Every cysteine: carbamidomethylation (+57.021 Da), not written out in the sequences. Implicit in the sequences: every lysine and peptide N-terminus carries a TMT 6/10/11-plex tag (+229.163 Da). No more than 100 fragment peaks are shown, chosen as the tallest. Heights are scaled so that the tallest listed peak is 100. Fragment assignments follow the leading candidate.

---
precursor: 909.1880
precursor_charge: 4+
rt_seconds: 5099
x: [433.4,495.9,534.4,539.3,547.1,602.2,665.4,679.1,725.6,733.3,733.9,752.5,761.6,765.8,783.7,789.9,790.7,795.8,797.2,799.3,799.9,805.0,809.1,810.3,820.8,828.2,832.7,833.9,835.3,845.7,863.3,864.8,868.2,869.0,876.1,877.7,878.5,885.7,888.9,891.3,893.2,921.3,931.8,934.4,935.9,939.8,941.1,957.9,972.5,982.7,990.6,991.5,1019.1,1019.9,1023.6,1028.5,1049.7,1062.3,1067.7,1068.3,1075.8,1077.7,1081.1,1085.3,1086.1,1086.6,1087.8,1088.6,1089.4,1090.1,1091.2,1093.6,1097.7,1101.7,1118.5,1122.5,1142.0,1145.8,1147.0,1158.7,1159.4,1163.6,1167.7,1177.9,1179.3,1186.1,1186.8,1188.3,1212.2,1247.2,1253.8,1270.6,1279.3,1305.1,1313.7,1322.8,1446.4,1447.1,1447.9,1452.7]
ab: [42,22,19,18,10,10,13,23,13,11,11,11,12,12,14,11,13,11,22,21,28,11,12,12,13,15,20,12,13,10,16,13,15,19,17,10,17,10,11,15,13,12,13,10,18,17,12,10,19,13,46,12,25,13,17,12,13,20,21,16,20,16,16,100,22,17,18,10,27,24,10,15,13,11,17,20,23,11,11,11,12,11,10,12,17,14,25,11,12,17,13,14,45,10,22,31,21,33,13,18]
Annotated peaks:
y2 +GK	433.4
y3 +T	534.4
y4 +M	665.4
y7 +PVE	990.6
y8 +S	1077.7
y17++	1019.1
y18++ +L	1075.8
b14++	878.5
b17++ +GQD	1028.5
b20++ +EDA	1186.1
b21++ +W	1279.3
b22++ +S	1322.8
y7 M+1	991.5
Proposed sequence: VFAWGMGTNYQLGTGQDEDAWSPVEMTGK - very high, 99%
Modified residues: only the fixed ones | Formula: C156[13C]8H243N37[15N]2O50S2 | Monoisotopic mass: 3632.7322 Da | Mass error: -2.5 ppm | Protein match: Regulator of chromosome condensation (Rcc1, Q8VE37) | Position in protein: 366-394 | Measured neutral mass: 3632.723 Da | Stretches of unproven order: V1-Q11, G13-T14, G15-D17, E18-A20, P23-E25, G28-K29

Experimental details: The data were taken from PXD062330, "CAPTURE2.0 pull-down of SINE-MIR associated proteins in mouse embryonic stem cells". Sample origin: Mus musculus. Conditions of this sample: strain: embryonic stem cells; material: cells; extract: CAPTURE2.0 biotin pull-down (biotinylated dCas9 with MIR-targeting sgRNAs). The protein sample was treated with trypsin for digestion. Spectra were recorded on Orbitrap Eclipse using CID fragmentation. Fragment tolerance: 0.5 m/z.